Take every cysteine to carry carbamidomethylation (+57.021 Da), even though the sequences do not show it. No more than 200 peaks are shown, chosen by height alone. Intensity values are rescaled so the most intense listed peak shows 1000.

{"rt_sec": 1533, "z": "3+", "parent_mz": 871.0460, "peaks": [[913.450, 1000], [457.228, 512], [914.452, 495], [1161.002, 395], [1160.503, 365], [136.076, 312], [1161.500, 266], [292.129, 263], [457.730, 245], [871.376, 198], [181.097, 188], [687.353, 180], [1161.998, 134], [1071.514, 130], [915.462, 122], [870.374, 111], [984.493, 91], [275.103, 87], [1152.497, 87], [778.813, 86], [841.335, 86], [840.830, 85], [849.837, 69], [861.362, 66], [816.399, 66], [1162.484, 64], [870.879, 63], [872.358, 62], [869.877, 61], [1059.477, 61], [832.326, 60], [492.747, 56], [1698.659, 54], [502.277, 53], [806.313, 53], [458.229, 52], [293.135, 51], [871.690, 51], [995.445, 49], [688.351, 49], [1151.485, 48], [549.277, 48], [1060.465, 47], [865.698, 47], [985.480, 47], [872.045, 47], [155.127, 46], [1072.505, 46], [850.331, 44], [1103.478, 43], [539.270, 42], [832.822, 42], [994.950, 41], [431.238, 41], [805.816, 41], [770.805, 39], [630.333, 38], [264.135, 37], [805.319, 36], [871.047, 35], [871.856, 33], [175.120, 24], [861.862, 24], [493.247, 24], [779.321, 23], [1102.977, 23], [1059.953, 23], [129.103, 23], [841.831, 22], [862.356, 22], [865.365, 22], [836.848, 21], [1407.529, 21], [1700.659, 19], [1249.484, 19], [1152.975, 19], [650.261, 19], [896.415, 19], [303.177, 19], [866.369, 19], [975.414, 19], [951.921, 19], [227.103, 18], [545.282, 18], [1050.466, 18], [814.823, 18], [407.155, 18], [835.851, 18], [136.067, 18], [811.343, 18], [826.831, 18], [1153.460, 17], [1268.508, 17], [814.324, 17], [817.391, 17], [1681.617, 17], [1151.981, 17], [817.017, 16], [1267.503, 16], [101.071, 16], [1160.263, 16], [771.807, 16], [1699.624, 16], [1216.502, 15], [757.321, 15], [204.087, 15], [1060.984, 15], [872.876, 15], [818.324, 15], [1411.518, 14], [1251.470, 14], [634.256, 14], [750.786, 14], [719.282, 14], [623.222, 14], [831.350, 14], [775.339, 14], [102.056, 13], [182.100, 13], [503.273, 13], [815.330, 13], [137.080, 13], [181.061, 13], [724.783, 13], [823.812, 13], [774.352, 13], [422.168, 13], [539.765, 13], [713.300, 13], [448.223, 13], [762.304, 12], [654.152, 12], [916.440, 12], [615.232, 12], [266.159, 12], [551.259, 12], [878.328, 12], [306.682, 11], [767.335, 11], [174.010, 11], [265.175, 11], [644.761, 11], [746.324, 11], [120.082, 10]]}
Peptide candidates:
#1 YQN[Deamidated]SESGEKNEGSESAPEGQAQQR (prob. 98%)
Monoisotopic mass: 2610.1066 Da
Mass error: +3.7 ppm
Backbone bonds with an ion: 15 of 23
Protein: Y-box-binding protein 1 (YBX1, P67809)
Position in protein: 162-185
Measured neutral mass: 2610.116 Da
Stretches of unproven order: Y1-Q2, S6-E11, G12-E14
Matched peaks: 913.450 y8 | 457.228 y8^2+ | 914.452 y8 13C | 1161.002 y22^2+ 13C | 1160.503 y22^2+ | 136.076 Y immonium | 1161.500 y22^2+ 13C2 | 292.129 b2 | 457.730 y8^2+ 13C | 687.353 y6 | 1161.998 y22^2+ 13C3 | 1071.514 y10 | 915.462 y8 13C2 | 984.493 y9 | 275.103 b2-NH3 | 841.335 b16-H2O^2+ 13C | 840.830 b16-H2O^2+ | 849.837 b16^2+ | 816.399 y7 | 1059.477 y20^2+ | 492.747 y9^2+ | 1698.659 b16 | 502.277 y4 | 806.313 b15-NH3^2+ 13C | 458.229 y8^2+ 13C2 | 293.135 b2 13C | 995.445 y19^2+ 13C | 688.351 y6 13C | 1151.485 y22-H2O^2+ | 865.698 p-NH3^3+ 13C | 850.331 b16^2+ 13C | 1103.478 y21^2+ 13C | 994.950 y19^2+ | 431.238 y3 | 805.816 b15-NH3^2+ | 770.805 b14^2+ | 630.333 y5 | 264.135 a2 | 805.319 b15-H2O^2+ | 871.047 p^3+ | 175.120 y1 | 493.247 y9^2+ 13C | 1102.977 y21^2+ | 841.831 b16-H2O^2+ 13C2 | 865.365 p-NH3^3+ | 1249.484 b11-H2O | 896.415 y8-NH3 | 303.177 y2 | 227.103 int(PE) | 1050.466 y20-H2O^2+ | 814.823 b15^2+ 13C | 407.155 b3 | 1268.508 b11 13C | 814.324 b15^2+ | 1681.617 b16-NH3 | 1151.981 y22-H2O^2+ 13C | 1267.503 b11 | 101.071 Q immonium | 634.256 b11^2+ | 623.222 b5 | 102.056 E immonium | 815.330 b15^2+ 13C2 | 137.080 Y immonium 13C | 448.223 y8-H2O^2+ | 762.304 b14-NH3^2+ | 878.328 b8-H2O

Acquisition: The sample originates from Homo sapiens. Sample details: material: prostate tissue, FFPE radical prostatectomy; extract: whole cell protein extract, FASP digest; method: super-SILAC spike-in, SAX fractionation, Q Exactive. Ions fragmented via HCD.